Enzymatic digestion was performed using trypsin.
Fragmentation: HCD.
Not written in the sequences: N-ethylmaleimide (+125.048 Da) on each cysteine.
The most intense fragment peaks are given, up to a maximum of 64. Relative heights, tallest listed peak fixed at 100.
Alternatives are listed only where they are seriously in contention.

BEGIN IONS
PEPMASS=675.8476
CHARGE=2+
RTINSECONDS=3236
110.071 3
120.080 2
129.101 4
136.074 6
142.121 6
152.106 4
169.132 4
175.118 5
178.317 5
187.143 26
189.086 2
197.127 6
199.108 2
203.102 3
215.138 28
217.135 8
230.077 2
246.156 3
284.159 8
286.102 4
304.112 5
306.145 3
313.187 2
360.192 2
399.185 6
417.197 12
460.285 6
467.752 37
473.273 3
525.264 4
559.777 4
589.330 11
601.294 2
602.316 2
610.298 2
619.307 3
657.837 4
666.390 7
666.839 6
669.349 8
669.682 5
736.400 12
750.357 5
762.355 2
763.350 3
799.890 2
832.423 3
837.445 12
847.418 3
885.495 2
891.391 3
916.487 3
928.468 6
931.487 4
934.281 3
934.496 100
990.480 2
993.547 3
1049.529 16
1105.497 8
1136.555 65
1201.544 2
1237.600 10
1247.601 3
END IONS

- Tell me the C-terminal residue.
  Arginine, R.

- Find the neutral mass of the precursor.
  1349.681 Da [(m/z − 1.00728) × 2].

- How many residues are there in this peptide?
  Residues: 12.

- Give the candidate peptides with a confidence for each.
  LTSDPTFETLAR
Reliability: very high, 99%
Other possibilities: none

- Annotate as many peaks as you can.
  120.080 is F immonium | 175.118 is y1 | 187.143 is a2 | 189.086 is int. TS | 197.127 is b2-H2O | 199.108 is int. PT | 215.138 is b2 | 246.156 is y2 | 284.159 is b3-H2O | 286.102 is int. TSD-H2O | 304.112 is int. TSD | 360.192 is y6-NH3++ | 399.185 is b4-H2O | 417.197 is b4 | 460.285 is y4 | 467.752 is y8++ | 525.264 is y9++ | 559.777 is y10-H2O++ | 589.330 is y5 | 610.298 is y11-H2O++ | 619.307 is y11++ | 666.839 is precursor-H2O++ | 736.400 is y6 | 762.355 is b7 | 837.445 is y7 | 916.487 is y8-H2O | 934.496 is y8 | 1049.529 is y9 | 1136.555 is y10 | 1237.600 is y11

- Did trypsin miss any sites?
  It has none.

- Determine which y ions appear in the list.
  y1, y2, y4, y5, y6, y7, y8, y9, y10 and y11.

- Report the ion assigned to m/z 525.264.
  m/z 525.264: y9++, the last 9 residues (DPTFETLAR), charge 2+.

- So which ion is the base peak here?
  That peak, m/z 934.496, is y8: the last 8 residues (PTFETLAR), charge 1+.